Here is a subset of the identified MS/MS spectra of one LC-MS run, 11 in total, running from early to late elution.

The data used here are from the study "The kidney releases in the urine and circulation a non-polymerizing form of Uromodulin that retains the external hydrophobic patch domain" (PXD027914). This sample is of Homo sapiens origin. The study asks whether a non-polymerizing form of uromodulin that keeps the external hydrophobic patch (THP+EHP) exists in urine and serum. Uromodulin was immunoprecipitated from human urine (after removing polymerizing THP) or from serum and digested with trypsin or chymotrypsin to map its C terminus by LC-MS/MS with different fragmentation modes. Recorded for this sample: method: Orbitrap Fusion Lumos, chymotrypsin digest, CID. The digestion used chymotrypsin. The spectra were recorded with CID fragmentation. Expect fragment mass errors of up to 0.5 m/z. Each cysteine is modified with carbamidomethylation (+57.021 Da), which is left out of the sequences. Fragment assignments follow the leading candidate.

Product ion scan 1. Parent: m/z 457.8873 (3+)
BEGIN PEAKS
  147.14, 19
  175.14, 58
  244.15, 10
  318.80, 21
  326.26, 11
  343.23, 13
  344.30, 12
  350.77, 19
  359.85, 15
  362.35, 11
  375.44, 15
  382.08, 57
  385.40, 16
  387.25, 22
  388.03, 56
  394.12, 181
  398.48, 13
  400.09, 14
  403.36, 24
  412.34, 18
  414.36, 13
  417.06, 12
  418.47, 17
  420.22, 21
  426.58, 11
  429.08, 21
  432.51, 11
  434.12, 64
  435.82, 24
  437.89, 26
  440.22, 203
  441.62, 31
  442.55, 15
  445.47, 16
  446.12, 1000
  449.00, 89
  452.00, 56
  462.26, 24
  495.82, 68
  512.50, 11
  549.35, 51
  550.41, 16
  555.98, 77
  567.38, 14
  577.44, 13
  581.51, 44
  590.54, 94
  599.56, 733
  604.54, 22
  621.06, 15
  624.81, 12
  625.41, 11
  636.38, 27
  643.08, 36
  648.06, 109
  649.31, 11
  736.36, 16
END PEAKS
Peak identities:
175.14	b2
318.80	y6^2
394.12	y12-H2O^3
462.26	y4
549.35	y5
550.41	y5 isotope
555.98	y11^2
590.54	y12-H2O^2
599.56	y12^2
636.38	y6
643.08	y13^2
Peptide call: SSSSRSGSSSSRSL - 0.99
Residues the ladder does not order: S4-S8, S11-L14

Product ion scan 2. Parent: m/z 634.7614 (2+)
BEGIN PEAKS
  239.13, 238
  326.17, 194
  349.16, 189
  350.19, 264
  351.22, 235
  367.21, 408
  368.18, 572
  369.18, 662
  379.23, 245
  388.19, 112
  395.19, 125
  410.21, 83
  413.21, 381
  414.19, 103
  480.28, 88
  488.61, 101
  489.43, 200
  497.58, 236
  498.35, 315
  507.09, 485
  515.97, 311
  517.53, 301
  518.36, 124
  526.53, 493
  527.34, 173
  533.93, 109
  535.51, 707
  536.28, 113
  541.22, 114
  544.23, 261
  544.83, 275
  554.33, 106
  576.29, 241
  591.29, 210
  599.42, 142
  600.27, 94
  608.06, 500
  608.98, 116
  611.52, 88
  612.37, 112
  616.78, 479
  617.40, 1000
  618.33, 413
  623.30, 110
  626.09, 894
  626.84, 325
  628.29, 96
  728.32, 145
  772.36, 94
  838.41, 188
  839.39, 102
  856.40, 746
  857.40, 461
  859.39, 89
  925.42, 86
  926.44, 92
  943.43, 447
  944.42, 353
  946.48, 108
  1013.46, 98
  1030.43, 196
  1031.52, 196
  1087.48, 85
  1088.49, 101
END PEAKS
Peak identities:
239.13	y2
326.17	y3
395.19	y4-H2O
410.21	b4
413.21	y4
414.19	y4 isotope
480.28	b5-NH3
515.97	b11^2
541.22	y5
554.33	b6
623.30	b7-H2O
626.09	prec-H2O^2
628.29	y6
728.32	b8
772.36	y8
838.41	b9-H2O
856.40	b9
857.40	b9 isotope
859.39	y9
925.42	b10-H2O
926.44	b10-NH3
943.43	b10
946.48	y10
1013.46	b11-NH3
1030.43	b11
1087.48	b12
Peptide call: GQHSSGSSQSSGY - 0.99
Residues the ladder does not order: G1-H3

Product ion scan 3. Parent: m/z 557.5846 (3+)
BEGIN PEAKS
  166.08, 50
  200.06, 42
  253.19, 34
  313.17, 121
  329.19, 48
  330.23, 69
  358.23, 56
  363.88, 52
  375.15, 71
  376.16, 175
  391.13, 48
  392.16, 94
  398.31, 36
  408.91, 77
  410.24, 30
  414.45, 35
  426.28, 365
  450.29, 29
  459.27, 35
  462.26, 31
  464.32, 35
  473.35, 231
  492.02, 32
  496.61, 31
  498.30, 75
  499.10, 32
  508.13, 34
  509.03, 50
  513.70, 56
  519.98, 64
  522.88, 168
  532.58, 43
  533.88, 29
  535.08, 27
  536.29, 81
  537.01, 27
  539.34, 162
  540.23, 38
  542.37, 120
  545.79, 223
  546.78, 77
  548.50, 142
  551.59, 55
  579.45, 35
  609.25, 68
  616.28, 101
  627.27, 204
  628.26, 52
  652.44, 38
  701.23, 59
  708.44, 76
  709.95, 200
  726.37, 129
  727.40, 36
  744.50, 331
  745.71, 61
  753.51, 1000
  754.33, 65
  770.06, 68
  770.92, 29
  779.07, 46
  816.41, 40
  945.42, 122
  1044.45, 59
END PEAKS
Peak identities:
166.08	y1
253.19	y2
408.91	b7^2
473.35	b8^2
522.88	b9^2
609.25	y5-H2O
627.27	y5
628.26	y5 isotope
652.44	b11^2
708.44	y6-H2O
709.95	b12^2
726.37	y6
727.40	y6 isotope
744.50	b13-H2O^2
753.51	b13^2
816.41	b7
945.42	b8
1044.45	b9
Peptide call: YIHTADDEVKMDSF - 0.99
Residues the ladder does not order: Y1-D7, K10-M11

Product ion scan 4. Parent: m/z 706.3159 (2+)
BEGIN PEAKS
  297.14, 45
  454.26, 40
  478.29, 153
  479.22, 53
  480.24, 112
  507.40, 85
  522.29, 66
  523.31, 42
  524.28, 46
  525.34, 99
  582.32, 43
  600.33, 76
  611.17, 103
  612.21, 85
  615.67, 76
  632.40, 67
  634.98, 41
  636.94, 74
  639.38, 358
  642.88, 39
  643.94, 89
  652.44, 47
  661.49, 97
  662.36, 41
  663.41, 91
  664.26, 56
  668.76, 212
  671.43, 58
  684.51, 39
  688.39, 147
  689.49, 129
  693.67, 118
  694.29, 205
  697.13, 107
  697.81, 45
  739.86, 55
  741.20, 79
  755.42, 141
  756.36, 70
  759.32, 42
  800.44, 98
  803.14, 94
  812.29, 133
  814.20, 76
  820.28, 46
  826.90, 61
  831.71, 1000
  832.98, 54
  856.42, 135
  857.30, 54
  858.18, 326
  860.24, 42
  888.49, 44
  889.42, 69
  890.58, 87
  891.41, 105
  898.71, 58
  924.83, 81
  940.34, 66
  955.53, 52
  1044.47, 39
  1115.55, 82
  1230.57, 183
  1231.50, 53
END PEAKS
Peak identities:
297.14	y2
454.26	b5-H2O
582.32	b6-H2O
600.33	b6
671.43	b7
697.13	prec-H2O^2
741.20	y6
800.44	b8
812.29	y7
940.34	y8
1044.47	b10
1115.55	b11
1230.57	b12
1231.50	b12 isotope
Peptide call: TISGLQAEDEADY - 0.90
Residues the ladder does not order: T1-L5, D9-E10

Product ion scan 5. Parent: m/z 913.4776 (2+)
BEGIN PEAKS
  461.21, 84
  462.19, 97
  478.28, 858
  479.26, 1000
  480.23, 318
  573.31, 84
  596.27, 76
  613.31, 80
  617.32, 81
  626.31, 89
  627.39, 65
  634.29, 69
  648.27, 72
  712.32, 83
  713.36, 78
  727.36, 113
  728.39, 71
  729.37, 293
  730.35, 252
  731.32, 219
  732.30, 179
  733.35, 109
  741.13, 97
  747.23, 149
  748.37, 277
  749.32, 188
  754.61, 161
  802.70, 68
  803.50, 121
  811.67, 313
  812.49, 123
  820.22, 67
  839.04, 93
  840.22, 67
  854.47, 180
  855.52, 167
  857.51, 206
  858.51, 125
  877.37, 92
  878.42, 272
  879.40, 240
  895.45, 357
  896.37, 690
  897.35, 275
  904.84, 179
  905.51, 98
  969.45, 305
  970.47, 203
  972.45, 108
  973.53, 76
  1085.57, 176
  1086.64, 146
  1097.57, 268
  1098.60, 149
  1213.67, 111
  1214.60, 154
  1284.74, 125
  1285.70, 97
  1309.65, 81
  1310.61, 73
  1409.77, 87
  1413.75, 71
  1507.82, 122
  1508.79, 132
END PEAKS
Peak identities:
596.27	b6-NH3
613.31	b6
712.32	y6-NH3
729.37	y6
811.67	b15^2
854.47	b8
857.51	y7
858.51	y7 isotope
969.45	b9
970.47	b9 isotope
972.45	y8
973.53	y8 isotope
1085.57	y9
1086.64	y9 isotope
1097.57	b10
1098.60	b10 isotope
1213.67	y10
1284.74	y11
1285.70	y11 isotope
1309.65	b12
1310.61	b12 isotope
1413.75	y12
1507.82	b14
1508.79	y13-H2O
Peptide call: GNQLEAKLDKPDVVNW - 0.99
Residues the ladder does not order: G1-L4, P11-D12

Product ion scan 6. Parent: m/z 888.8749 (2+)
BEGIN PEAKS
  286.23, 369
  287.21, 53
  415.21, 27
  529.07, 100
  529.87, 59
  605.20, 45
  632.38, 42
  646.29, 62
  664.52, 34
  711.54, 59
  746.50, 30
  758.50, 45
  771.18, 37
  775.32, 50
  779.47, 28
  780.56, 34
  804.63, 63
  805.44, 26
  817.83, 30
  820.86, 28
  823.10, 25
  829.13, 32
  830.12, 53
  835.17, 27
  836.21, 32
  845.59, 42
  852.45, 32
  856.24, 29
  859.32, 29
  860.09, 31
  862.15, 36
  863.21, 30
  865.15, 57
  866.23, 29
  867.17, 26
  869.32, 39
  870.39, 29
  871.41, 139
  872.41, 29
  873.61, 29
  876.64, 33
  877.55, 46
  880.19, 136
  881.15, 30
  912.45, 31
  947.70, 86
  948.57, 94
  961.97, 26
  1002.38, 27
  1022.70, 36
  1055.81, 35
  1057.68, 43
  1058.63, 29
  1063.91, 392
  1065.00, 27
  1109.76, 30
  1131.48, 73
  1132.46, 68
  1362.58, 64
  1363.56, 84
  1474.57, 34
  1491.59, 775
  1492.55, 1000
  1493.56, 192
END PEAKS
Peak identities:
286.23	y3
415.21	y4
646.29	y6
775.32	y7
869.32	b9-H2O
880.19	prec-H2O^2
1002.38	b10
1131.48	b11
1362.58	b13
1491.59	b14
Peptide call: SPGLGCTDVDECAEPGL - 0.90
Residues the ladder does not order: S1-D10, C12-A13, P15-L17

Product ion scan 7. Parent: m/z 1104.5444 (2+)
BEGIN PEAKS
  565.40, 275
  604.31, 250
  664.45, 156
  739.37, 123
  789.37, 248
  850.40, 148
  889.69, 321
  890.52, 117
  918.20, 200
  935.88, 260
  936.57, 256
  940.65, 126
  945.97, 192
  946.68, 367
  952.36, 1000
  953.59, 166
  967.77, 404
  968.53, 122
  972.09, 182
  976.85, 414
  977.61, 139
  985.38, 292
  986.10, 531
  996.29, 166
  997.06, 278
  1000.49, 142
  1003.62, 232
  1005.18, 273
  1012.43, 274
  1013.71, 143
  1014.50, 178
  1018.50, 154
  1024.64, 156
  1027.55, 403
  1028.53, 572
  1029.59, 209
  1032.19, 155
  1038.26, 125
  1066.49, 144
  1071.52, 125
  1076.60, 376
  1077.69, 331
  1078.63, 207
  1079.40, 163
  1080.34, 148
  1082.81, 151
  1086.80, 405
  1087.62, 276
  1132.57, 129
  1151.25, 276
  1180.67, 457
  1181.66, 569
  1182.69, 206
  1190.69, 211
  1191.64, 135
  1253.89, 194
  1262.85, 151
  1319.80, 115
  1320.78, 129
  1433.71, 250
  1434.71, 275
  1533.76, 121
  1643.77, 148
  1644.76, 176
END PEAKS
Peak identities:
565.40	y5
664.45	y6
850.40	y7
889.69	b9
890.52	b9 isotope
1000.49	b10-H2O
1003.62	y18^2
1018.50	b10
1076.60	y9
1132.57	b11
1190.69	y10
1191.64	y10 isotope
1319.80	y11
1433.71	y12
1434.71	y12 isotope
1643.77	b15
1644.76	b15 isotope
Peptide call: TTTTGDVVNENPEWVKVVGY - 0.99
Residues the ladder does not order: T3-V8, P12-E13, K16-Y20

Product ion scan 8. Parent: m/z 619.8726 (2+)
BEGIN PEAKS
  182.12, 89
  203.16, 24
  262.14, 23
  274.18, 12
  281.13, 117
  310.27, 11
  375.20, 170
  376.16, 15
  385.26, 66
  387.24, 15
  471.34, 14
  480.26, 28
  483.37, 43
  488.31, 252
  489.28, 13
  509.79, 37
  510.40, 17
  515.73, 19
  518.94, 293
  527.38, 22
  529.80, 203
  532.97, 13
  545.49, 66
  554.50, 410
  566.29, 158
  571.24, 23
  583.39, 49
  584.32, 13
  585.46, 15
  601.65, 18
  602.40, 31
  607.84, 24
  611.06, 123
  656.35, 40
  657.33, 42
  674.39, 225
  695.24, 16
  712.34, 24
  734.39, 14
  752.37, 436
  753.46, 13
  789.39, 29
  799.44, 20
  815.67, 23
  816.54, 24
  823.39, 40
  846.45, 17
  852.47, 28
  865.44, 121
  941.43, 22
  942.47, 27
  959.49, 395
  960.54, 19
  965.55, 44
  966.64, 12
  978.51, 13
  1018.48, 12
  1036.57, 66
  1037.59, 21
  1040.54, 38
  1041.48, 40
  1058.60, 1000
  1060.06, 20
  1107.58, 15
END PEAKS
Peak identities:
203.16	y2
527.38	b5
583.39	y6
584.32	y6 isotope
611.06	prec-H2O^2
656.35	b6
712.34	y7
852.47	b8
965.55	b9
966.64	b9 isotope
1036.57	b10
1037.59	b10 isotope
Peptide call: QVVLSEPVLAAL - 0.90
Residues the ladder does not order: Q1-S5, P7-V8, A11-L12

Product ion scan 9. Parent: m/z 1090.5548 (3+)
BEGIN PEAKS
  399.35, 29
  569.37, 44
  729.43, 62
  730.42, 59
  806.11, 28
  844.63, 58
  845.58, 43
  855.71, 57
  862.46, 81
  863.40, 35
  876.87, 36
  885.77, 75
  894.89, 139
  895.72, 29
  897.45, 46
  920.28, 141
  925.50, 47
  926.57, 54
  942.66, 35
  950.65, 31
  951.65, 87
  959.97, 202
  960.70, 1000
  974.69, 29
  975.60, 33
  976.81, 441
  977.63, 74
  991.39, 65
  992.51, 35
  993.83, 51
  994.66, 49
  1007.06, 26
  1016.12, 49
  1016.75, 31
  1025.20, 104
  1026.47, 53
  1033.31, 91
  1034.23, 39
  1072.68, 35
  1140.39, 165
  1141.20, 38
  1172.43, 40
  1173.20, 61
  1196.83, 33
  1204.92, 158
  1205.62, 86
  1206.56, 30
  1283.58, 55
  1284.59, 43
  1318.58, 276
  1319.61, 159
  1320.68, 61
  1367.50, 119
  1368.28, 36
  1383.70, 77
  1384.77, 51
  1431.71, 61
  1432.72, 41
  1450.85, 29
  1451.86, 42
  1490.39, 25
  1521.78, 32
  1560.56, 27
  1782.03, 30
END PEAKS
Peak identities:
569.37	a5
806.11	b15^2
855.71	b16^2
862.46	y8
863.40	y8 isotope
920.28	b17^2
959.97	b27^3
976.81	b18^2
991.39	y9
992.51	y9 isotope
1016.12	b19-H2O^2
1025.20	b19^2
1140.39	b21^2
1204.92	b22^2
1318.58	y12
1319.61	y12 isotope
1367.50	b25^2
1383.70	b13
1384.77	b13 isotope
1431.71	y13
1432.72	y13 isotope
Peptide call: RLTEPADTITDAVKVVELPTEEPEVGSTCL - 0.90
Residues the ladder does not order: R1-V13, K14-V15, T20-E21, P23-V25, G26-S27, T28-L30

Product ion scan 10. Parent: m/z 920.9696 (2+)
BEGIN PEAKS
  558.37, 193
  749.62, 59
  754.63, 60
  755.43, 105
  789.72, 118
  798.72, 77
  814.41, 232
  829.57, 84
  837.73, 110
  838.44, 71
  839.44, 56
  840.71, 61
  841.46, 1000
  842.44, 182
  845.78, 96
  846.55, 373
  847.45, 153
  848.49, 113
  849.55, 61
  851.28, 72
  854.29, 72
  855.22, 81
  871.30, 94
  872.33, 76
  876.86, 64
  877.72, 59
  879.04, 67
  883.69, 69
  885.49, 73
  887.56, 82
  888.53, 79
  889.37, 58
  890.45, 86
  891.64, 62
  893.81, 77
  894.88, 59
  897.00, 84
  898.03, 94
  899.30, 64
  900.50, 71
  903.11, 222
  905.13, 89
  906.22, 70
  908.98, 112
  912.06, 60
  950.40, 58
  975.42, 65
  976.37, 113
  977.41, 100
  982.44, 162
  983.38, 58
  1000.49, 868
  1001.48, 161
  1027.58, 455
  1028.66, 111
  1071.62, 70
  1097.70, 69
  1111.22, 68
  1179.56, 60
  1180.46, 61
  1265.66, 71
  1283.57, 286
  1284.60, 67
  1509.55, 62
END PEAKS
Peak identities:
558.37	y5
814.41	b8
841.46	y8
842.44	y8 isotope
912.06	prec-H2O^2
982.44	b9-H2O
1000.49	b9
1001.48	b9 isotope
1027.58	y9
1028.66	y9 isotope
1265.66	b12-H2O
1283.57	b12
1284.60	b12 isotope
Peptide call: EALTQAEAWPSVPTDLL - 0.90
Residues the ladder does not order: E1-A8, P10-V12, P13-L17

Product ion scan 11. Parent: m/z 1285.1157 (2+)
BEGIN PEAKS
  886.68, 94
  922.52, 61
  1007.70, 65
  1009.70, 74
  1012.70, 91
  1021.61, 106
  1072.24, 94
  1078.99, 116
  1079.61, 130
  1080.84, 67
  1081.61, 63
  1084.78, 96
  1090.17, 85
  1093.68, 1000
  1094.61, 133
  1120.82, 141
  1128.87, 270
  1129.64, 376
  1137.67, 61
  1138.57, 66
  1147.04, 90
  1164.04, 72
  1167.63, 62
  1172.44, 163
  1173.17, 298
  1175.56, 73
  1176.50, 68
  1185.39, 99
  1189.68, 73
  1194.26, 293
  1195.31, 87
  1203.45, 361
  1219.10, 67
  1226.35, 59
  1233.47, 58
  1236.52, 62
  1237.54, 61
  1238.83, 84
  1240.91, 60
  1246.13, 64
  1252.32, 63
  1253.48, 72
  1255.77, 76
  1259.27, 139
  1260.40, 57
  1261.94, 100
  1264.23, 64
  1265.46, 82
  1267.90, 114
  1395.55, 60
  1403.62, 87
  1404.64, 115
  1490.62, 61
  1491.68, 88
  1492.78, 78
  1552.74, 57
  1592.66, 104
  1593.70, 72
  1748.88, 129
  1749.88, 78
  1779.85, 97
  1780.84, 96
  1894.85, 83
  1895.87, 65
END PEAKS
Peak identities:
1079.61	b12
1128.87	y21^2 or b22^2
1138.57	a13
1175.56	y9
1176.50	y9 isotope
1403.62	y11
1490.62	y12
Peptide call: LISAPAGPDGVTSPMREVDFDTFF - 0.90
Residues the ladder does not order: L1-T12, P14-M15, R16-F24